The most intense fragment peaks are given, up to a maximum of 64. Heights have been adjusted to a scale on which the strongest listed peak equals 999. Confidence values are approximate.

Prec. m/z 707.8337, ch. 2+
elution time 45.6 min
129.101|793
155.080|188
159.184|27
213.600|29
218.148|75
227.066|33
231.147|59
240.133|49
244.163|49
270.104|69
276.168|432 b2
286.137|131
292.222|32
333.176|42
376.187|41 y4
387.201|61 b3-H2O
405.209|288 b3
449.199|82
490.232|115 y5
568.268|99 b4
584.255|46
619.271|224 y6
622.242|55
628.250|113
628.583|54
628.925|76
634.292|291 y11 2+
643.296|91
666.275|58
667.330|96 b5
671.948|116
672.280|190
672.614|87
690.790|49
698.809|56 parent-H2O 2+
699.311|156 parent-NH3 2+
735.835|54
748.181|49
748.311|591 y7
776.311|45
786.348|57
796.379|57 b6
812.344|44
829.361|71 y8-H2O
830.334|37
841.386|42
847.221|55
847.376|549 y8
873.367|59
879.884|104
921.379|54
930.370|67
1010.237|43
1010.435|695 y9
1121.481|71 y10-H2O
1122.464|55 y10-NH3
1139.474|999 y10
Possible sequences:
#1 FKEYVEENSGGR: firm
Chemical formula: C61H91N17O22
Precursor mass error: +0.3 ppm
Cleavages seen: 8 of 11
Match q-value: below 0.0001
From protein: TRAP transporter substrate-binding protein (WMQ36_13325, A0ABV1D6D2)
Protein's organism: Enterocloster hominis
Precursor neutral mass: 1413.653 Da
Order not fixed by the main ion series: S9-R12

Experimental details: Sample details: material: cell lysate; treatment: vehicle (DMSO); time: 4 h. Protease: trypsin. Instrument: Orbitrap Fusion.